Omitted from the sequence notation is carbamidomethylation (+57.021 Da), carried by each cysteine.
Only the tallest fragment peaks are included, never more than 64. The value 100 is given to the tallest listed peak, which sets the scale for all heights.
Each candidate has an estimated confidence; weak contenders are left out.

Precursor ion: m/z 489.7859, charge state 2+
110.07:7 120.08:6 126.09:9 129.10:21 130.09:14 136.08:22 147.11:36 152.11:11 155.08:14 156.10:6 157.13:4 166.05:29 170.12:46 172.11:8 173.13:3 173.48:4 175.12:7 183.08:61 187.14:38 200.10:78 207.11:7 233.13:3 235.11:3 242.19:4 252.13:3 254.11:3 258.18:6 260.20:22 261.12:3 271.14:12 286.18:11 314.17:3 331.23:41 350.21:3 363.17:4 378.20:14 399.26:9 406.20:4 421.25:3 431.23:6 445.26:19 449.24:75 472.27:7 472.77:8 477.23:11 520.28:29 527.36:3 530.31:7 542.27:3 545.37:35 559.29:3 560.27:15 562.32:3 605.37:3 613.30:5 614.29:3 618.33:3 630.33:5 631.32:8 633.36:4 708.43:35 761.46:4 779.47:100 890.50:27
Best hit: AQAYK[hydroxyisobutyryl]ALK
Assignment confidence: 90%
PTMs: hydroxyisobutyrylation on K5; Elemental formula: C45H75N11O13; Theoretical neutral mass: 977.5546 Da; Precursor mass error: +2.7 ppm; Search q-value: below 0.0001; Neutral mass: 977.557 Da
Identified fragments: y1 (147.11) | y2 (260.20) | y3 (331.23) | y4 (545.37) | y5 (708.43) | y6 (779.47) | b2 (200.10) | b3 (271.14) | y1-18 (129.10) | y1-17 (130.09) | y2-18 (242.19) | y4-18 (527.36) | y7-17 (890.50) | b2-17 (183.08) | b3-17 (254.11) | b5-18 (630.33) | b5-17 (631.32) | a2 (172.11) | internal AY-28 (207.11) | internal AY (235.11) | internal K[hydroxyisobutyryl]A-28 (258.18) | internal K[hydroxyisobutyryl]A (286.18) | internal YK[hydroxyisobutyryl]-28 (350.21) | internal QAY (363.17) | internal YK[hydroxyisobutyryl] (378.20) | internal K[hydroxyisobutyryl]AL (399.26) | internal AYK[hydroxyisobutyryl] (449.24) | internal AYK[hydroxyisobutyryl]A (520.28) | internal YK[hydroxyisobutyryl]AL (562.32) | Y immonium (136.08)

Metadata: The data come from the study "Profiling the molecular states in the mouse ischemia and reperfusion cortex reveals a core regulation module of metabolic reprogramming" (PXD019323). Organism: Mus musculus. Peptides were generated by digestion with trypsin. The mass spectrometer used was Q Exactive Plus, with HCD as the fragmentation method.